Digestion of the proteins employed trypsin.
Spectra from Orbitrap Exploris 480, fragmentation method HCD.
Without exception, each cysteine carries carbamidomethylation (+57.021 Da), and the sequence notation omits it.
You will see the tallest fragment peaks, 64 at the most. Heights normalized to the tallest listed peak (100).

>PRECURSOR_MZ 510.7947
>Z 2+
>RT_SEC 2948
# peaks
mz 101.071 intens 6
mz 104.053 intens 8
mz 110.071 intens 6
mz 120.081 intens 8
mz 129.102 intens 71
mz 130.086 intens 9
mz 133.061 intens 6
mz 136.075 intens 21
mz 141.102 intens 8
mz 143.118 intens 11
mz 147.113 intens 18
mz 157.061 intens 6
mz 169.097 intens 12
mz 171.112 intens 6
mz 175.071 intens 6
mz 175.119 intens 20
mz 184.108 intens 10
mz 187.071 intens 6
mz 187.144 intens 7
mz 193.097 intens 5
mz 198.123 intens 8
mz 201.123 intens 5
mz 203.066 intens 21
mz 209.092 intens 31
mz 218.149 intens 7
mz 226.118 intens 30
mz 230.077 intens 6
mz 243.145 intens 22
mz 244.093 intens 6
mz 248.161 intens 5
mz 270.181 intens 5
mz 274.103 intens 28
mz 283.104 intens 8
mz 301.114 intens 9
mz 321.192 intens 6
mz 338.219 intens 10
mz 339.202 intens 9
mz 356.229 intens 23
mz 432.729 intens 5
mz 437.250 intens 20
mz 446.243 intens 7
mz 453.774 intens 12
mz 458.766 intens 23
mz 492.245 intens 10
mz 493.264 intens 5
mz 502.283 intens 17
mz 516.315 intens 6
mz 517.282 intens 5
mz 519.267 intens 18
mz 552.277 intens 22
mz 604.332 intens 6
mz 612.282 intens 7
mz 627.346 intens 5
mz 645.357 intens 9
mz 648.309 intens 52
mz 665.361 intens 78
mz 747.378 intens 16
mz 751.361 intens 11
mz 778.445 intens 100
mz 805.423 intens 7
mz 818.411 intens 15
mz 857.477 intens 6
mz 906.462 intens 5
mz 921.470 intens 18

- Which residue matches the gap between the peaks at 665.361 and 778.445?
  Observed difference: 113.084. Matching residue: leucine or isoleucine (L/I). Residue mass: 113.084.

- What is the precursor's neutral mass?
  Neutral mass: 1019.575 Da; formula: (m/z − 1.00728) × 2.

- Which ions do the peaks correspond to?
  175.119 -> y1 +R, 437.250 -> y3 +YV, 552.277 -> y4 +D, 665.361 -> y5 +I, 778.445 -> y6 +L, 453.774 -> y7^2+ +K, 243.145 -> b2 +NK, 356.229 -> b3 +L, 226.118 -> b2-17, 338.219 -> b3-18, 339.202 -> b3-17, 502.283 -> parent-17^2+, 136.075 -> immonium Y

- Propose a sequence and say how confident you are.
  NKLIDYVR [99%]
Likely co-fragmented peptide: SDAVEASWR, 2+, precursor 510.74. Ions: 203.066 -> b2, 274.103 -> b3, 519.267 -> y4, 648.309 -> y5, 747.378 -> y6, 818.411 -> y7